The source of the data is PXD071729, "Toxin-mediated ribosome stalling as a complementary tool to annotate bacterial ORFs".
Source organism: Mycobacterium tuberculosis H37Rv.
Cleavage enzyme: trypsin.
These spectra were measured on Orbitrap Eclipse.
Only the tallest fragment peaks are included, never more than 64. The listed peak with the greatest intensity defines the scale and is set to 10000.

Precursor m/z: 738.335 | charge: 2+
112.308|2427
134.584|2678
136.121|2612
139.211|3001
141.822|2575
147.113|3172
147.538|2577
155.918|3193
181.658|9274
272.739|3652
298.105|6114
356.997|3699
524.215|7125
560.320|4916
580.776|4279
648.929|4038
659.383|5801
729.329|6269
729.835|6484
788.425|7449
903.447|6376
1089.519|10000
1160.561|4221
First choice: EGEAGEDEVGRAEK, probability 99%
Modifications: none
Monoisotopic mass: 1474.6536 Da
Explained intensity: 58%
Cleavages seen: 7 of 13
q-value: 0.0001
Taxon: Mycobacterium tuberculosis
Precursor neutral mass: 1474.655 Da
Residues the ladder does not order: E1-E3, G5-E6, G10-E13
Ions assigned: y1 at 147.113, b3-H2O at 298.105, y5 at 560.320, y11^2 at 580.776, y6 at 659.383, precursor-H2O^2 at 729.329, precursor-NH3^2 at 729.835, y7 at 788.425, y8 at 903.447, y10 at 1089.519, y11 at 1160.561